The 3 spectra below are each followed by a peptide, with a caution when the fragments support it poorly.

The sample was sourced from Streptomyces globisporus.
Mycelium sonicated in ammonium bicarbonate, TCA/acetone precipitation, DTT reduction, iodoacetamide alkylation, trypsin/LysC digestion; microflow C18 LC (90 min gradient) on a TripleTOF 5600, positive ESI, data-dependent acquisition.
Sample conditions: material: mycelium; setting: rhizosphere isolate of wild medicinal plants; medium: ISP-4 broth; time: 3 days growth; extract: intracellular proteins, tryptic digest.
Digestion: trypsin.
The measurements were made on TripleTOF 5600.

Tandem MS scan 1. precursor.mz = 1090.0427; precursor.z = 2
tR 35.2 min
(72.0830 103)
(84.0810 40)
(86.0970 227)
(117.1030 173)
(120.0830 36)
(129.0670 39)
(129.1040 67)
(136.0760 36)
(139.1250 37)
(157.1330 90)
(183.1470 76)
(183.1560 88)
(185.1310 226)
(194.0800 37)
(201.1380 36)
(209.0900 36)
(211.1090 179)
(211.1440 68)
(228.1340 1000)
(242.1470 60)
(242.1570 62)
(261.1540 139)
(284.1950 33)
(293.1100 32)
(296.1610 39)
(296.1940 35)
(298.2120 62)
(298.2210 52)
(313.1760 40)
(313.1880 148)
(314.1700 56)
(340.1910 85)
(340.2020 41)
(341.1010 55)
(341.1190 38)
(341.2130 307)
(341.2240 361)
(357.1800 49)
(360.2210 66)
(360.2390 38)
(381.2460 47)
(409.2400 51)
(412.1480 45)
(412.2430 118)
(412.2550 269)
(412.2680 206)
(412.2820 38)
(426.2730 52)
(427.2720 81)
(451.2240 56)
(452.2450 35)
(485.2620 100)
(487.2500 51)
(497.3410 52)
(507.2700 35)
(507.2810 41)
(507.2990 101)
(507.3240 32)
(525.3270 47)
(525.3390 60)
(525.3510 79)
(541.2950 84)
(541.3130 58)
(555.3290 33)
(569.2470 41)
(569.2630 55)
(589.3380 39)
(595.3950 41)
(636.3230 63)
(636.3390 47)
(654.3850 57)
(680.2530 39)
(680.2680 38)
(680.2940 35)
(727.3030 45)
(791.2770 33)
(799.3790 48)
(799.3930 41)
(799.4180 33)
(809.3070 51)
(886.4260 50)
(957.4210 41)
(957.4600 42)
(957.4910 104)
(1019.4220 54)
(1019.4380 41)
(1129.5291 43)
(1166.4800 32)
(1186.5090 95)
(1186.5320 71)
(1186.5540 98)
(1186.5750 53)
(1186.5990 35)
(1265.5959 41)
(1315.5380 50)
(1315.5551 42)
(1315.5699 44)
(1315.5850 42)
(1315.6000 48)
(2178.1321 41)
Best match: VQIAIEPIEGGDASYEFVNK - 50%; VQIALEPIEGGDASYEFVNK - 50%
Leucine and isoleucine cannot be told apart here.
Annotated peaks, taking the likeliest candidate:
72.08 → immonium V
84.08 → immonium K-17
86.10 → immonium L/I
120.08 → immonium F
136.08 → immonium Y
211.11 → b2-17
228.13 → b2
261.15 → y2
296.16 → internal-AIE-18
298.21 → internal-IAI
313.19 → internal-QIA
314.17 → internal-AIE
341.21 → b3
360.22 → y3
412.26 → b4
426.27 → internal-QIAI
497.34 → a5
507.30 → y4
507.32 → b5-18
525.34 → b5
636.34 → y5
654.39 → b6
799.39 → y6
886.43 → y7
957.46 → y8
1129.53 → y10
1186.53 → y11
1315.59 → y12

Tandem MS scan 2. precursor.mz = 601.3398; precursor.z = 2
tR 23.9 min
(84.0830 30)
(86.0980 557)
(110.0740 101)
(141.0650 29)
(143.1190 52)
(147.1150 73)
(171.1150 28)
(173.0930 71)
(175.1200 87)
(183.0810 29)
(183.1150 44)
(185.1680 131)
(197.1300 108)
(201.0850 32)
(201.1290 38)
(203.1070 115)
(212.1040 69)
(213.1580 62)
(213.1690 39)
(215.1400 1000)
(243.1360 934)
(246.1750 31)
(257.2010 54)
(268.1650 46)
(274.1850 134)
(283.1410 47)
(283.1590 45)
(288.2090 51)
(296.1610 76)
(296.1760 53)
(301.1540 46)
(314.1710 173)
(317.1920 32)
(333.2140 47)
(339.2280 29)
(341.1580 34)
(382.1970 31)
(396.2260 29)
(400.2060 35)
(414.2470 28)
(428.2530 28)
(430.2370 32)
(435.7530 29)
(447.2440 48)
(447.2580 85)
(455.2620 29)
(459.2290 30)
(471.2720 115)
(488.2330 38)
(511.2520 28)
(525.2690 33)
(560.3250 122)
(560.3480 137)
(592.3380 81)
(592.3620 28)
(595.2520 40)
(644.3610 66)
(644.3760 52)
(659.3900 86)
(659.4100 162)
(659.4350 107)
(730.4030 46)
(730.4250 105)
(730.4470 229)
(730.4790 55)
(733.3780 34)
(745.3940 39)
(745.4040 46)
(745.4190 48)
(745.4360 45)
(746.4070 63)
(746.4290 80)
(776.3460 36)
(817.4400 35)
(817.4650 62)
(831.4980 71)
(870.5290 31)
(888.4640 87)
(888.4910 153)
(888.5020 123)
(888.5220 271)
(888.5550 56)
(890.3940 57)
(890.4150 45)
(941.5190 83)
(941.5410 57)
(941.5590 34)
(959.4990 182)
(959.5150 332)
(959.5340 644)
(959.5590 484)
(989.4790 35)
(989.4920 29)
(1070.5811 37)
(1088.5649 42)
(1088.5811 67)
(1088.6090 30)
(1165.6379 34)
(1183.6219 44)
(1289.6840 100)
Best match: LEAGTAVLNSVK - 99%
Calculated monoisotopic mass: 1200.6714 Da | Error: -5.3 ppm | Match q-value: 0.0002 | From protein: Elongation factor G (fusA, A0ABM9GR46)
Annotated peaks:
86.10 → immonium L/I
143.12 → internal-AV-28
147.12 → y1
171.12 → internal-AV
173.09 → internal-TA
215.14 → a2
243.14 → b2
283.14 → internal-NSV-18
296.16 → b3-18
301.15 → internal-NSV
314.17 → b3
333.21 → y3
430.24 → y4-17
435.75 → y9-18^2
447.26 → y4
471.27 → y10-18^2
525.27 → b6-18
560.35 → y5
592.34 → precursor-18^2
659.41 → y6
730.45 → y7
831.50 → y8
888.52 → y9
941.54 → y10-18
959.56 → y10
1070.58 → y11-18
1088.58 → y11

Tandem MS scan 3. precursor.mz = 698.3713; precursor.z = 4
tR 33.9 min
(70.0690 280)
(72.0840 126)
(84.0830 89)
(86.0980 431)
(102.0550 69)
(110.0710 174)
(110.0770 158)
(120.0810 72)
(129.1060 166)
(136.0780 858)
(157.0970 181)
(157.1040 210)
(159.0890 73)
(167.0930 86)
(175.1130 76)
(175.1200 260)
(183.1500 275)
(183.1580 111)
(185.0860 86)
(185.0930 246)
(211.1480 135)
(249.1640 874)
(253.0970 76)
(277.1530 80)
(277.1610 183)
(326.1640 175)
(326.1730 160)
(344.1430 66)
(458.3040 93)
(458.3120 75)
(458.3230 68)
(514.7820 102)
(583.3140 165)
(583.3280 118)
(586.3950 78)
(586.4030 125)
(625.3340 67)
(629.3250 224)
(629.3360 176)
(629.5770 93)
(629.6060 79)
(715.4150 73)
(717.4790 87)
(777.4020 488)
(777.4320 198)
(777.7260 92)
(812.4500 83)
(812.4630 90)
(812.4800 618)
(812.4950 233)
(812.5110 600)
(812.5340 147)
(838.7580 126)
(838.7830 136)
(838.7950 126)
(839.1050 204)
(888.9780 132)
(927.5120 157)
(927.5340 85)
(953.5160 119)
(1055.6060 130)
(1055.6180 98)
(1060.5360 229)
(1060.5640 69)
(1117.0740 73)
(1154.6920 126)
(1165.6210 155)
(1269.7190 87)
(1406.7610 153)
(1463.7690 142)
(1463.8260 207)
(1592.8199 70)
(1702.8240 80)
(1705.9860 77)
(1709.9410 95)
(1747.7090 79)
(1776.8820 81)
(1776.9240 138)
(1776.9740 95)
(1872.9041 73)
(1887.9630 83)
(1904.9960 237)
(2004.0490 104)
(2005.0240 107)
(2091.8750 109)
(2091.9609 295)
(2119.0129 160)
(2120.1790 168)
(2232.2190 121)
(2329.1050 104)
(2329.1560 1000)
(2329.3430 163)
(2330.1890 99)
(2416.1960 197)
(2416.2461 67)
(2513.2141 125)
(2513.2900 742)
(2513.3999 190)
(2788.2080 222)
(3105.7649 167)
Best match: YLPSPLDVEAIEGHDVKDPEKVIAR - 99%
Calculated monoisotopic mass: 2789.4600 Da | Error: -1.4 ppm | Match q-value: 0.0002 | From protein: Elongation factor G (fusA, A0ABM9GR46)
Annotated peaks:
86.10 → immonium L/I
102.06 → immonium E
110.07 → immonium H
136.08 → immonium Y
175.12 → y1
249.16 → a2
277.15 → b2
326.17 → internal-PLD
344.14 → internal-DVE
458.31 → y4
586.40 → y5
629.34 → y23^4
777.40 → y21^3
812.50 → y7
838.78 → y23^3
888.98 → y16^2
927.53 → y8
953.52 → y17^2
1055.62 → y9
1060.56 → y19^2
1117.07 → y20^2
1154.69 → y10
1165.62 → y21^2
1269.72 → y11
1406.76 → y12
1463.77 → y13
1592.82 → y14
1776.97 → y16
1887.96 → y17-18
2330.19 → y21